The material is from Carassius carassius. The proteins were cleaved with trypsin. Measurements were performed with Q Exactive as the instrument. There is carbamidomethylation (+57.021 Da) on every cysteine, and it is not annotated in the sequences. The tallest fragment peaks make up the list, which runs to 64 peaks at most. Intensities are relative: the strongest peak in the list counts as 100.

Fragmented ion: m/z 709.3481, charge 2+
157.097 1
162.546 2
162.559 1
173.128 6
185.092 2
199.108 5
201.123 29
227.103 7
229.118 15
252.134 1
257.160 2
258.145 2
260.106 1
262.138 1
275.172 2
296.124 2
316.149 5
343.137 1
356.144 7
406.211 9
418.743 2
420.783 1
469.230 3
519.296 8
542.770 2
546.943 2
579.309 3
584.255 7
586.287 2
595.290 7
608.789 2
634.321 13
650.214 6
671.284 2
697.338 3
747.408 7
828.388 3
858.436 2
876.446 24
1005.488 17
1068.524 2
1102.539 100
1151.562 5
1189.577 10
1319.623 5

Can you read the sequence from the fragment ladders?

Precursor m/z = 709.3481, charge = 2+, neutral mass = 1416.682 Da.

In the y series, reading runs from the C-terminus and begins at water plus a proton (19.018):
y2 275.172: +256.154 = a gap that could be K + Q
y3 406.211: +131.039 = M
y4 519.296: +113.085 = L/I
y5 634.321: +115.025 = D
y6 747.408: +113.087 = L/I
y7 876.446: +129.038 = E
y8 1005.488: +129.042 = E
y9 1102.539: +97.051 = P
y10 1189.577: +87.038 = S
The gap from the last y ion to the whole peptide (MH+) is 228.11, which corresponds to a gap that could be D + L/I, or E + V, or M + P

b series, N-terminal residue first, counted from a proton (1.007):
b2 229.118: +228.111 = a gap that could be D + L/I, or E + V, or M + P
b3 316.149: +87.031 = S
b? 671.284: +355.135 = unidentified residues

Combined: <gap 228.111>SPEELDLM<gap 256.154>. These steps give only the mass of each gap. I and L are not distinguished.

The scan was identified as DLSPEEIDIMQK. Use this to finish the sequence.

The gap of 228.111 is DL, calculated 228.111.
The gap of 256.154 is QK, calculated 256.154.
Its calculated mass is 1416.681 Da, and the precursor gives 1416.682.

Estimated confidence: 99%
Peak annotations: 157.097 internal SP-CO, 185.092 internal SP, 199.108 internal PE-CO, 201.123 a2, 227.103 internal PE, 229.118 b2, 257.160 y2-H2O, 258.145 y2-NH3, 260.106 internal MQ, 275.172 y2, 316.149 b3, 356.144 internal PEE, 406.211 y3, 469.230 internal PEEI, 519.296 y4, 542.770 y9-H2O++, 584.255 internal PEEID, 586.287 y10-H2O++, 595.290 y10++, 634.321 y5, 671.284 b6, 697.338 internal PEEIDI, 747.408 y6, 858.436 y7-H2O, 876.446 y7, 1005.488 y8, 1102.539 y9, 1189.577 y10